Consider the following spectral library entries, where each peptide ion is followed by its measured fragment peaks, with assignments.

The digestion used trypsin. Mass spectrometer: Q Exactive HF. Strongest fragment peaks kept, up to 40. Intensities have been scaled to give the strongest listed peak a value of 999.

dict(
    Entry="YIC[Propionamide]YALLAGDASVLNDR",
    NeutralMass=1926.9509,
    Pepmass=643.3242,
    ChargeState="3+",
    moz=[157.133, 159.112, 175.118, 185.127, 204.133, 212.174, 217.133, 244.092, 245.127, 249.159, 275.170, 277.154, 282.180, 283.176, 340.185, 346.174, 396.259, 404.189, 409.153, 417.212, 451.202, 517.273, 522.237, 580.270, 616.336, 685.301, 693.358, 703.365, 747.823, 774.403, 798.383, 799.398, 946.454, 1017.502, 1289.705, 1290.722],
    rel_int=[102, 103, 550, 117, 73, 65, 253, 170, 70, 330, 120, 116, 95, 78, 80, 85, 316, 321, 472, 110, 94, 928, 114, 96, 602, 155, 129, 999, 99, 424, 401, 135, 695, 358, 127, 152],
    annotation=["int AL-CO", "", "y(1)", "int AL", "", "", "", "int AGD", "", "a(2)", "", "b(2)", "", "", "", "", "", "y(3)", "int C[Propionamide]YA", "", "b(3)", "y(4)", "int IC[Propionamide]YA", "", "y(5)", "b(5)", "", "y(6)", "", "y(7)", "b(6)", "", "y(9)", "y(10)", "", ""]
)
Conf.: fairly confident, 90%

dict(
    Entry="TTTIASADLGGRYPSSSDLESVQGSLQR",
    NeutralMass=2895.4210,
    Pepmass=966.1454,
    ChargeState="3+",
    moz=[175.105, 175.119, 180.101, 185.091, 187.144, 203.101, 215.137, 265.136, 268.129, 286.138, 298.173, 304.149, 390.165, 399.224, 452.255, 470.258, 560.313, 688.372, 689.365, 748.047, 787.438, 874.465, 1003.517, 1011.989, 1068.534, 1116.594, 1117.564, 1126.030, 1126.541, 1161.555, 1162.079, 1162.573, 1205.095, 1205.579, 1232.086, 1240.613, 1294.564, 1297.647, 1348.170, 1589.799],
    rel_int=[120, 117, 101, 424, 279, 117, 98, 90, 421, 999, 80, 117, 96, 240, 94, 98, 428, 422, 89, 92, 111, 421, 304, 291, 480, 260, 105, 120, 393, 234, 141, 242, 547, 900, 115, 808, 105, 139, 216, 112],
    annotation=["a(2)", "y(1)", "", "b(2)-H2O", "int TI-CO", "b(2)", "int TI", "", "", "b(3)-H2O", "", "b(3)", "", "b(4)-H2O", "", "b(5)-H2O", "y(5)", "y(6)", "", "", "y(7)", "b(9)", "y(9)", "b(20) 2+", "y(20) 2+", "y(10)", "", "y(21) 2+", "", "y(22) 2+", "", "", "y(23) 2+", "", "b(25)-H2O 2+", "y(24) 2+", "", "b(26) 2+", "", "y(15)"]
)
Conf.: confident, 99%